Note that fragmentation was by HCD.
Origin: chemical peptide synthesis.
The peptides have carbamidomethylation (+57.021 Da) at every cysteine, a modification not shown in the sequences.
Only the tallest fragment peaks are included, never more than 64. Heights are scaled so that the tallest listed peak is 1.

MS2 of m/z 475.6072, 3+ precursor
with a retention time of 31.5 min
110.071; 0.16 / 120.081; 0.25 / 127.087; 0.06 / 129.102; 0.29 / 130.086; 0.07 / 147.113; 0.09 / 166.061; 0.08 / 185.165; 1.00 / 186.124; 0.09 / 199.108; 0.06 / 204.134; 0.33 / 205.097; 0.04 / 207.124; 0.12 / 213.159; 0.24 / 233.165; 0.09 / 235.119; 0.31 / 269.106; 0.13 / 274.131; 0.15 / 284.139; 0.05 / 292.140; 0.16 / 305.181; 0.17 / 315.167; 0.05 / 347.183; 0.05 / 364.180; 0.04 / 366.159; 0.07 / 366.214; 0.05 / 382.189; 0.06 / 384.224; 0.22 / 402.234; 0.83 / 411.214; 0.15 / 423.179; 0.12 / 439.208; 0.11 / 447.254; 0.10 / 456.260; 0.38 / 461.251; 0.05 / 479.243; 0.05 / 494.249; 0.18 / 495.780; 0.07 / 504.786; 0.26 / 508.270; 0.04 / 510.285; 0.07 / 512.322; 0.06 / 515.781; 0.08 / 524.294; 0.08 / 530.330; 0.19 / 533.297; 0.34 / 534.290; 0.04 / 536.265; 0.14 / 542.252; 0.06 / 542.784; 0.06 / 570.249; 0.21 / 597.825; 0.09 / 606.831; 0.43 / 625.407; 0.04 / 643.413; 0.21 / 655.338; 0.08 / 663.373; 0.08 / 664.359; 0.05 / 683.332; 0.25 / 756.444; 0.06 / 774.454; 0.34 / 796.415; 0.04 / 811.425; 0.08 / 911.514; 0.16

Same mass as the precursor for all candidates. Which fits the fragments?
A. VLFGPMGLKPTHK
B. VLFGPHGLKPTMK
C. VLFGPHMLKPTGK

Answer: C
Matched b and y ion counts: 8 for A, 9 for B and 14 for C.

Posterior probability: 0.99
Peak identities:
  110.071 Imm-H
  120.081 Imm-F
  129.102 y1-H2O
  130.086 y1-NH3
  147.113 y1
  185.165 a2
  186.124 y2-H2O
  199.108 internal PT
  204.134 y2
  205.097 internal FG
  207.124 internal PH-CO
  213.159 b2
  235.119 internal PH
  269.106 internal HM
  292.140 internal GPH
  305.181 y3
  366.159 internal PHM
  382.189 internal HML
  384.224 y4-H2O
  402.234 y4
  423.179 internal GPHM
  439.208 internal FGPH
  447.254 y8-H2O^2
  456.260 y8^2
  479.243 internal PHML
  495.780 y9-H2O^2
  504.786 y9^2
  510.285 internal HMLK
  512.322 y5-H2O
  524.294 y10-H2O^2
  530.330 y5
  533.297 y10^2
  597.825 y11-H2O^2
  606.831 y11^2
  625.407 y6-H2O
  643.413 y6
  663.373 y12^2
  756.444 y7-H2O
  774.454 y7
  911.514 y8